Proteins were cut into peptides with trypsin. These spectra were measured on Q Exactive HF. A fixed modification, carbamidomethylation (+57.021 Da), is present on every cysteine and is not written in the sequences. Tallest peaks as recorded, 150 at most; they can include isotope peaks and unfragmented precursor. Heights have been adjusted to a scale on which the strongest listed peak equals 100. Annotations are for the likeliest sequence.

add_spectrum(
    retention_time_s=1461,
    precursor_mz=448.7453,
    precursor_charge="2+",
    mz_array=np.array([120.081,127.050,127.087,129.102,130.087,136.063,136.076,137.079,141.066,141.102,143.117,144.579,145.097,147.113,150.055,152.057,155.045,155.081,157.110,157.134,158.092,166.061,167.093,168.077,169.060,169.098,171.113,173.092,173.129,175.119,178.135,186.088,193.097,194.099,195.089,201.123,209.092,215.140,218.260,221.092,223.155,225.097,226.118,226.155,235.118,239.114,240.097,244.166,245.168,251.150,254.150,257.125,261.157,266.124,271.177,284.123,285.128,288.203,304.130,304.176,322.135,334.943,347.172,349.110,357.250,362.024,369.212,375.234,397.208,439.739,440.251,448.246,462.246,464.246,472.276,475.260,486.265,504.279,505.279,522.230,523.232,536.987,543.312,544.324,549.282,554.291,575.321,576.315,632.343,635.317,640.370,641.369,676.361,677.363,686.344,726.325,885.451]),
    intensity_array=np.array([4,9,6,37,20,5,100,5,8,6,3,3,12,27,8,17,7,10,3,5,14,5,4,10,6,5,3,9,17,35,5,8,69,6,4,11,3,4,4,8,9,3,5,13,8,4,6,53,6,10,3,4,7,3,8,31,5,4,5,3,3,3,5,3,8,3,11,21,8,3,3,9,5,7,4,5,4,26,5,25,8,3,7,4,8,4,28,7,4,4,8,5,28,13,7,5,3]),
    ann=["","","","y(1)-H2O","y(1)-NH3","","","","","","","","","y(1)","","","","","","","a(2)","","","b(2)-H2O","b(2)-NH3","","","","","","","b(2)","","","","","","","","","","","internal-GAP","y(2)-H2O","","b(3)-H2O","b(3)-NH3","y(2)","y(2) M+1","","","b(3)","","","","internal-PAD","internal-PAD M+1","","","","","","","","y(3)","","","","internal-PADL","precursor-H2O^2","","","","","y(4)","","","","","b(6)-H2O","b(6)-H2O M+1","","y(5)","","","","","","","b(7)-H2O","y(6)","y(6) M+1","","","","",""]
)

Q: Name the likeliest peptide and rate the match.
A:
1. QGAPADLPK [0.99]